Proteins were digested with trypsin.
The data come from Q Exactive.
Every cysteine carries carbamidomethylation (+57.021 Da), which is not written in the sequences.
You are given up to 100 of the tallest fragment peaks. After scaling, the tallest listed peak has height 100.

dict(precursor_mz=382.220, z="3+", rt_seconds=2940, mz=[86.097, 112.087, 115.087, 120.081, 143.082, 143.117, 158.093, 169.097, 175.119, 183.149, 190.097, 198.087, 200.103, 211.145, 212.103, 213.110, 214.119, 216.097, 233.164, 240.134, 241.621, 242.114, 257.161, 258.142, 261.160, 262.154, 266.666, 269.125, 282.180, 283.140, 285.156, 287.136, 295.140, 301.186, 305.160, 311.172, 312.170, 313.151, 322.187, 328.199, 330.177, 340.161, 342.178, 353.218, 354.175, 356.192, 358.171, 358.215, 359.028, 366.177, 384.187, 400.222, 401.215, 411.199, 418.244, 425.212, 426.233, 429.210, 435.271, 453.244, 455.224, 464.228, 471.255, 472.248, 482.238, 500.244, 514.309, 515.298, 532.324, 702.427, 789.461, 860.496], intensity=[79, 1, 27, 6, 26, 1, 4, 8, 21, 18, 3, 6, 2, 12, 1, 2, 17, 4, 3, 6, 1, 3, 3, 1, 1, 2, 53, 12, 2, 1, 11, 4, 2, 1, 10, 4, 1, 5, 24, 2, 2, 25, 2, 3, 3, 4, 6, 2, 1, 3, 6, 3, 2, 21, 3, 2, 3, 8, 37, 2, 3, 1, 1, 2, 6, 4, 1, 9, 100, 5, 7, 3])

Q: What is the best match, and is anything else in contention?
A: AAAAASGLPLFR (99%)

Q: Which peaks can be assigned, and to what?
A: immonium L/I at 86.097; immonium R-17 at 112.087; a2 at 115.087; immonium F at 120.081; b2 at 143.082; y1-17 at 158.093; y1 at 175.119; int(LP-28) at 183.149; int(ASG-18) at 198.087; int(LP) at 211.145; b3 at 214.119; int(ASG) at 216.097; int(LF-28) at 233.164; a4 at 257.161; int(LF) at 261.160; y4^2+ at 266.666; b4 at 285.156; int(AASG) at 287.136; y2-17 at 305.160; y2 at 322.187; a5 at 328.199; b5 at 356.192; int(PLF) at 358.215; y3-17 at 418.244; b6-18 at 425.212; y3 at 435.271; a7 at 472.248; b7-18 at 482.238; b7 at 500.244; y4-18 at 514.309; y4-17 at 515.298; y4 at 532.324; y6 at 702.427; y7 at 789.461; y8 at 860.496